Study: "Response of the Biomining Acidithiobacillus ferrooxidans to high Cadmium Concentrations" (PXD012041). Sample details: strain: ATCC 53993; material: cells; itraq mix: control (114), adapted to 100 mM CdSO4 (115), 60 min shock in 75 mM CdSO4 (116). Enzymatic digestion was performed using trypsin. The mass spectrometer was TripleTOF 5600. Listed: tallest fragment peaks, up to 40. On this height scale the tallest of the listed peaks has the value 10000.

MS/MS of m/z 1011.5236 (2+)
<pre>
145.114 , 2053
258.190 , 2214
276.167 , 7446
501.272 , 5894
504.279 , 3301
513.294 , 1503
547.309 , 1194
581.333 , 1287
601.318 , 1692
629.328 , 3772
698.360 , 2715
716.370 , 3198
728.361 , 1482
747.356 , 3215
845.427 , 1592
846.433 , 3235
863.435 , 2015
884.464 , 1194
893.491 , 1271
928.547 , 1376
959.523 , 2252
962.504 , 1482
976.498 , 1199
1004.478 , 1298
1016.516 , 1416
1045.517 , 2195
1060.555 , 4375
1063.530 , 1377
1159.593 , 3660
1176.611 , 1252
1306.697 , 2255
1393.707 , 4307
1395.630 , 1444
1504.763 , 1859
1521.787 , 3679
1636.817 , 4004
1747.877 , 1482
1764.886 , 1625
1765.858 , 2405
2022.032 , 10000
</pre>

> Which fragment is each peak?
258.190 = b1; 276.167 = y2; 501.272 = b3; 504.279 = y4; 629.328 = b4; 698.360 = b5-H2O; 716.370 = b5; 747.356 = y6; 845.427 = b6-H2O; 846.433 = y7; 863.435 = b6; 959.523 = y8; 962.504 = b7; 1060.555 = y9; 1159.593 = b9-NH3; 1306.697 = y11; 1393.707 = y12; 1504.763 = y13-NH3; 1521.787 = y13; 1636.817 = y14; 1747.877 = y15-NH3; 1764.886 = y15

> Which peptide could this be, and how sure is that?
(+144.10)-LQDQSFVTLVQDLDTR
Confidence: very high
Lower-ranked matches: nothing close

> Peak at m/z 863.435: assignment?
Ion: b6. m/z: 863.435. Corresponds to the first 6 residues (LQDQSF), charge 1+.